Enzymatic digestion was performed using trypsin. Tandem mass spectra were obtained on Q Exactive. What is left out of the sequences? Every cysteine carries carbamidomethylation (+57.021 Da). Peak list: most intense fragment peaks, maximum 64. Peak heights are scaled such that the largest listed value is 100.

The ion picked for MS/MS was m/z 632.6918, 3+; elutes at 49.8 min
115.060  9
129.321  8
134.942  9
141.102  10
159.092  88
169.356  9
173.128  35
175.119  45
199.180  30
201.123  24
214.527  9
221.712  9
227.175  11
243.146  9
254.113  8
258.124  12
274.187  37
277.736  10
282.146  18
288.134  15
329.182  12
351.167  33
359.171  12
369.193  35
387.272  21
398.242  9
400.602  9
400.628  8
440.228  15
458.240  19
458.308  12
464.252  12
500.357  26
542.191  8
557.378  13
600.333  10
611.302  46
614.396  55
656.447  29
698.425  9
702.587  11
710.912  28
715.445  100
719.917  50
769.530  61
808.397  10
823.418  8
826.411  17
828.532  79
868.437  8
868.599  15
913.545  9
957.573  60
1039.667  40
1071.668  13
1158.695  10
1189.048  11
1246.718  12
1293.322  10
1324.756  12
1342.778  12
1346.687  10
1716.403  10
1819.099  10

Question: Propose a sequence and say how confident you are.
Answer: VTWAPPSSIELTNLLVR
Posterior probability: 99%
Close rivals: none

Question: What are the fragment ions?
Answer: y1 (175.119), y2 (274.187), y3 (387.272), y4 (500.357), y5 (614.396), y6 (715.445), y7 (828.532), y8 (957.573), y13++ (719.917), b2 (201.123), b4 (458.240), b8 (826.411), y6-NH3 (698.425), y12-NH3 (1324.756), y13-H2O++ (710.912), b3-H2O (369.193), b4-H2O (440.228), b8-H2O (808.397), a2 (173.128), int. WA (258.124), int. PPS (282.146), int. TW (288.134), int. LTN (329.182), int. TWA (359.171), int. PPSSIE (611.302), imm. W (159.092)
Another precursor seems to contribute: LLGNVLVVVLAR [z=2] - b2 (227.175), b4 (398.242), y4 (458.308), y5 (557.378), y6 (656.447), y7 (769.530), y8 (868.599), y10 (1039.667)